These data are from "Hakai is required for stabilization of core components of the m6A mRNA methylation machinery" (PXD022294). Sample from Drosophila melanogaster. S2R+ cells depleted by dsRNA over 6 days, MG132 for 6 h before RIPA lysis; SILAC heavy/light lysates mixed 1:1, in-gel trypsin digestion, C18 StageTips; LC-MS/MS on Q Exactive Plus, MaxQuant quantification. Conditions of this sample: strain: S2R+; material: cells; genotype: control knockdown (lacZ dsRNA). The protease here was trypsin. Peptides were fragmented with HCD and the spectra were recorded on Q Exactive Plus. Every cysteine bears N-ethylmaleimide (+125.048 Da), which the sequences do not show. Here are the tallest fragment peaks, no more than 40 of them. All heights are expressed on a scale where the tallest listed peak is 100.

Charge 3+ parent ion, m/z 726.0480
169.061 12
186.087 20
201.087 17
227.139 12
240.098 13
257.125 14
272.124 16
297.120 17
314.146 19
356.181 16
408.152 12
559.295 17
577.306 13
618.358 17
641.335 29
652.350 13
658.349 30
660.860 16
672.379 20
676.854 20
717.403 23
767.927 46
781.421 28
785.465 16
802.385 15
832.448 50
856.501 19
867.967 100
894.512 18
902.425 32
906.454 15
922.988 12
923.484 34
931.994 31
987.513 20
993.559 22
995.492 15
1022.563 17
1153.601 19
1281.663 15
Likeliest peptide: ANQQAETLQAQHALLQQQR [0.99]
Mods: none | Theoretical neutral mass: 2175.1145 Da | Bonds covered: 12 of 18 | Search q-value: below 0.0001 | Protein: Golgi microtubule-associated protein, isoform D (Gmap, A0A4D6K5M0) | Position in protein: 1072-1090 | Residues whose order the peaks leave open: A1-N2, Q9-Q11, Q16-R19
Explained peaks:
b2-NH3 169.061
b2 186.087
AE internal 201.087
QQ internal 257.125
b3-NH3 297.120
b3 314.146
y4 559.295
y11-NH3(2+) 652.350
y11(2+) 660.860
y5 672.379
y12(2+) 717.403
y13(2+) 767.927
y6 785.465
y14(2+) 832.448
y7 856.501
y15(2+) 867.967
y16-H2O(2+) 922.988
y16-NH3(2+) 923.484
y16(2+) 931.994
y17-NH3(2+) 987.513
y8 993.559